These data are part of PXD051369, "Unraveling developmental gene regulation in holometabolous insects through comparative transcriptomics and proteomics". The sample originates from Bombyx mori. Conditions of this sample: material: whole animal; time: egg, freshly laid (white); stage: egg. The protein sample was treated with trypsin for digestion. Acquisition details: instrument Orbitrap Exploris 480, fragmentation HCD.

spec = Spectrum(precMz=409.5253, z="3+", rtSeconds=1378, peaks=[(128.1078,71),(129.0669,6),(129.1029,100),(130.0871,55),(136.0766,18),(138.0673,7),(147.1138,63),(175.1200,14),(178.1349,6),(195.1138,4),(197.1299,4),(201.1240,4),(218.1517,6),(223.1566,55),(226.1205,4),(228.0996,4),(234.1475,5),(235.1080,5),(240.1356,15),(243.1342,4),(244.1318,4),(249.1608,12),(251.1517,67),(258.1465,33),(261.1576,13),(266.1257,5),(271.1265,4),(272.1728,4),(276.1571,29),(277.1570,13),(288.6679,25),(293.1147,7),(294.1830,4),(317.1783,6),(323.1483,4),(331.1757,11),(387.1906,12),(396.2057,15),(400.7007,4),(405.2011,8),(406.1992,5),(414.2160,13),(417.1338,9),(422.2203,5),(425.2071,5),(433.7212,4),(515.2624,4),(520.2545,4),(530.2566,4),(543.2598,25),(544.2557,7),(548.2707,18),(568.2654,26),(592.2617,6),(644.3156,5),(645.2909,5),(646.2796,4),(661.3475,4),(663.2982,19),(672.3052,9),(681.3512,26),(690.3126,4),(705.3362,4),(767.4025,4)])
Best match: AGDSEKEEFSK (strong, 90%)
Mods: none
Calculated monoisotopic mass: 1225.5463 Da
Mass error: +6.4 ppm
Explained intensity: 25%
Bond coverage: 4 of 10
Species: Bombyx mori
Precursor neutral mass: 1225.554 Da
Marked peaks: y(1)-H2O at 129.10, y(1) at 147.11, y(1)-NH3 at 130.09, b(2) at 129.07, y(2) at 234.15, y(6) at 767.40